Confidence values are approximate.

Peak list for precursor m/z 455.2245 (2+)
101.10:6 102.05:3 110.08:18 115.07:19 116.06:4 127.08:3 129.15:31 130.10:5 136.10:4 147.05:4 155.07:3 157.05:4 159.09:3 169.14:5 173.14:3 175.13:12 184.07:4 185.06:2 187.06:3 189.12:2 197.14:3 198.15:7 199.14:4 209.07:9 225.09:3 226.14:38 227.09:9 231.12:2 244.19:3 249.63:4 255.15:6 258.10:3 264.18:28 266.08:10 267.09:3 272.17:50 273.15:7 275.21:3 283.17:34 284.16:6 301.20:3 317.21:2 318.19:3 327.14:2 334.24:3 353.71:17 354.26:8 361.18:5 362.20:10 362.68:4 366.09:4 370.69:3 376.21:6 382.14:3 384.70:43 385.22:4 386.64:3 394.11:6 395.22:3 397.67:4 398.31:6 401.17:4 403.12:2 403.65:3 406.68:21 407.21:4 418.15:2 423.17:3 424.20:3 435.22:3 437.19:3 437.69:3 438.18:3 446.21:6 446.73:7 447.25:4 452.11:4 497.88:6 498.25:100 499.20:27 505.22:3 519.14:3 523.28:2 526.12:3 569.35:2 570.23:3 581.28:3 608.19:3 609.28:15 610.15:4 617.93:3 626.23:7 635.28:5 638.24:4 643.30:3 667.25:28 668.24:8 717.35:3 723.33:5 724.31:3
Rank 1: EGPQPEPR - firm, 99%
Modifications: none
Molecular formula: C38H60N12O14
Theoretical neutral mass: 908.4352 Da
Bond coverage: 5 of 7
Protein: Desmoglein-1 (DSG1, Q02413)
Position in protein: 600-607
Taxon: Homo sapiens
Precursor neutral mass: 908.434 Da
Cleavage: one end was not made by the enzyme
Order not fixed by the main ion series: E1-G2, P3-Q4
Marked peaks: 159.09 [a2] | 169.14 [b2-H2O] | 175.13 [y1] | 187.06 [b2] | 266.08 [b3-H2O] | 272.17 [y2] | 362.20 [y6(2+)] | 401.17 [y3] | 498.25 [y4] | 499.20 [y4 M+1] | 609.28 [y5-NH3] | 610.15 [y5-NH3 M+1] | 638.24 [b6] | 717.35 [b7-H2O] | 723.33 [y6]

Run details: The analysed material came from Homo sapiens. Recorded for this sample: material: cervical cytology cells (ThinPrep liquid-based sample); method: Orbitrap Fusion Lumos, DDA. Enzymatic digestion was performed using trypsin. Low-resolution MS/MS; allow 0.5 m/z on fragment masses.